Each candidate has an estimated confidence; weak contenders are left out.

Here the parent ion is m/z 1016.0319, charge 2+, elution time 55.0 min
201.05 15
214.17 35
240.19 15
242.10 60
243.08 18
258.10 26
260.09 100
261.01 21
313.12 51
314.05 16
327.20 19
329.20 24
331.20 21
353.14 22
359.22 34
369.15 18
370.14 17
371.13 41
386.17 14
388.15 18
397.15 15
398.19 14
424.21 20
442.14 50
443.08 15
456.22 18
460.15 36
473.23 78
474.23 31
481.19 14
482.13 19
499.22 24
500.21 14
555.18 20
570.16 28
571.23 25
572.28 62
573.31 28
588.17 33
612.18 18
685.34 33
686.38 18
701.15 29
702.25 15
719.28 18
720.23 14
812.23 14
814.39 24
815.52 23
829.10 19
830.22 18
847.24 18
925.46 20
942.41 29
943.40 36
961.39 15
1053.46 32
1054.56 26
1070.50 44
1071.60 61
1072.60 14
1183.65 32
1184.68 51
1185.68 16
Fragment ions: 242.10 (y(2)-H2O+ or b(3)-H2O+); 260.09 (y(2)+ or b(3)+); 313.12 (b(4)-H2O+); 331.20 (b(4)+); 359.22 (y(3)+); 442.14 (b(5)-H2O+); 443.08 (b(5)-H2O+ isotope); 456.22 (y(4)-NH3+); 460.15 (b(5)+); 473.23 (y(4)+); 474.23 (y(4)+ isotope); 570.16 (b(6)-H2O+); 572.28 (y(5)+); 573.31 (y(5)+ isotope); 588.17 (b(6)+); 685.34 (y(6)+); 686.38 (y(6)+ isotope); 701.15 (b(7)-H2O+); 719.28 (b(7)+); 814.39 (y(7)+); 847.24 (b(8)+); 925.46 (y(8)-NH3+); 942.41 (y(8)+); 1070.50 (y(9)+); 1183.65 (y(10)+)
Best candidate: TGTAEQMQIQQEIVNVLK as its M+1 isotope
Estimated probability: 70%
Could also be: TGTAEEMQIQQEIVNVLK (prob. 20%)
Neutral mass: 2030.049 Da (M+1 peak)

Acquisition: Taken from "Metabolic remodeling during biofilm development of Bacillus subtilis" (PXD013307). organism=Bacillus subtilis subsp. subtilis NCIB 3610 = ATCC 6051 = DSM 10. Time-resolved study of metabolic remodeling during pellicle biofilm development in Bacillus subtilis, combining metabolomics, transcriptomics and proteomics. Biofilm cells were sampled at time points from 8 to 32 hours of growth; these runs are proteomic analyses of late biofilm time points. Recorded for this sample: strain: NCIB 3610; material: pellicle biofilm cells; time: 28 h. Peptides were produced with trypsin as the protease. Fragmentation = HCD. MS2 resolution: low (0.5 m/z tolerance).